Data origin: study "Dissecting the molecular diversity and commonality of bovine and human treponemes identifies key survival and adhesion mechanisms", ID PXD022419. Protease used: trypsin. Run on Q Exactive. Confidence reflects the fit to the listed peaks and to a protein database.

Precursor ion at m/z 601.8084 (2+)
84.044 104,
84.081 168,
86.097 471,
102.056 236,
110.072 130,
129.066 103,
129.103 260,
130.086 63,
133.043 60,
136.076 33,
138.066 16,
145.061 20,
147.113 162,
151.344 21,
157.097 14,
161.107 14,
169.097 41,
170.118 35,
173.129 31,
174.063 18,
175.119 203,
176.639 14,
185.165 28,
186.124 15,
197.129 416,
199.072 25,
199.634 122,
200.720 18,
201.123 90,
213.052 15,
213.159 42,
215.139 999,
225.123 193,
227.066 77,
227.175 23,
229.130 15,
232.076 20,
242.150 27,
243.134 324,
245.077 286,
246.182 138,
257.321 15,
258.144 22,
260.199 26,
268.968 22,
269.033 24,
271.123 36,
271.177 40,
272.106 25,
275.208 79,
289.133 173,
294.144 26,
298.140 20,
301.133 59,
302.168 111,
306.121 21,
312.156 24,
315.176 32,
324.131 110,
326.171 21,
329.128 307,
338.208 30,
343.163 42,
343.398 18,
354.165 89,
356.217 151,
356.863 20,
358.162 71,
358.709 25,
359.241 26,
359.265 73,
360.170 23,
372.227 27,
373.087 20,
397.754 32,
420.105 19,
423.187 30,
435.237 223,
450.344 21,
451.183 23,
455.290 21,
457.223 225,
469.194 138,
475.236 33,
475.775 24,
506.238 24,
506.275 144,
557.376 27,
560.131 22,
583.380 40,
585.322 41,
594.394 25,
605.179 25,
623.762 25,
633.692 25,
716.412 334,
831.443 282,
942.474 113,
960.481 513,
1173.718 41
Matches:
  EIEDLPAC[+57.0215]KK [high]
Elemental formula: C51H87N13O18S
Calculated monoisotopic mass: 1201.6013 Da
Matched intensity: 68%
Protein match: Putative peptidase (ygeY, A0A0B7GUD4)
Observed mass: 1201.602 Da
Identified fragments:
- immonium E-H2O, 84.04
- immonium K-NH3, 84.08
- immonium L/I, 86.10
- a1, 102.06
- y1-H2O, 129.10
- y1-NH3, 130.09
- immonium C(cam), 133.04
- y1, 147.11
- int. PA, 169.10
- a2, 215.14
- b2-H2O, 225.12
- int. ED-H2O, 227.07
- int. AC[+57.0215], 232.08
- b2, 243.13
- int. ED, 245.08
- y2, 275.21
- int. C[+57.0215]K, 289.13
- y5 2+, 302.17
- int. DLP, 326.17
- int. PAC[+57.0215], 329.13
- b3-H2O, 354.17
- int. IED, 358.16
- y6 2+, 358.71
- int. AC[+57.0215]K, 360.17
- y3, 435.24
- int. PAC[+57.0215]K, 457.22
- b4-H2O, 469.19
- y4, 506.28
- y6, 716.41
- y7, 831.44
- y8-H2O, 942.47
- y8, 960.48